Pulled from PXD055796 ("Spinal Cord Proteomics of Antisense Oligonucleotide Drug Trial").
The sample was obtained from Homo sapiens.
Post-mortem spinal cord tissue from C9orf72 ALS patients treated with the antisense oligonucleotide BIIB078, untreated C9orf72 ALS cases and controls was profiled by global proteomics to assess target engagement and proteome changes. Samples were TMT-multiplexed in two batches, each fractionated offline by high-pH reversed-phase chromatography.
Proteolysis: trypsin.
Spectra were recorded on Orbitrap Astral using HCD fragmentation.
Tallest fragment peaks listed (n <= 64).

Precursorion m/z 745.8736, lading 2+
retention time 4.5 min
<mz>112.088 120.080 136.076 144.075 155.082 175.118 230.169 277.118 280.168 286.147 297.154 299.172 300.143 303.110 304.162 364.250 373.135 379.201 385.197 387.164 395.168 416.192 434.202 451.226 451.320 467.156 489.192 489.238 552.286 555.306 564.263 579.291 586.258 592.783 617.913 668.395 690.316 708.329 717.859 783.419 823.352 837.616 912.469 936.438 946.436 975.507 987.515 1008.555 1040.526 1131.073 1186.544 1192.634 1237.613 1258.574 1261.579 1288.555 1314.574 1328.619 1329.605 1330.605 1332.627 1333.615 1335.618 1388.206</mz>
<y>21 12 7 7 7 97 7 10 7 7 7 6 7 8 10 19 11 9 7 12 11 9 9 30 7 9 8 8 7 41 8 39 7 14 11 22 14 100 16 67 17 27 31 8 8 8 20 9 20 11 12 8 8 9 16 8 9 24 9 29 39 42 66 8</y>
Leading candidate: [TMTpro]-SYIDEQFER
Reliability: 99%
PTMs: a TMTpro tag on the N-terminus | Calculated monoisotopic mass: 1489.7374 Da | Share of listed intensity explained: 51% | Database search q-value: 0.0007 | Source protein: Septin-2 (SEPTIN2, Q15019) | Position in protein: 120-128 | Neutral mass: 1489.733 Da | Specificity: one end was not made by the enzyme | Residues the ladder does not order: S1-Y2
Peak annotations:
ion	m/z
imm R-NH3	112.088
imm F	120.080
imm Y	136.076
y1	175.118
int(FE)	277.118
y2-H2O	286.147
y2	304.162
a1	364.250
int(DEQ)	373.135
y3-NH3	434.202
y3	451.226
b2	555.306
y4	579.291
b3	668.395
y5-H2O	690.316
y5	708.329
b4	783.419
y6	823.352
b5	912.469
y7	936.438
b6	1040.526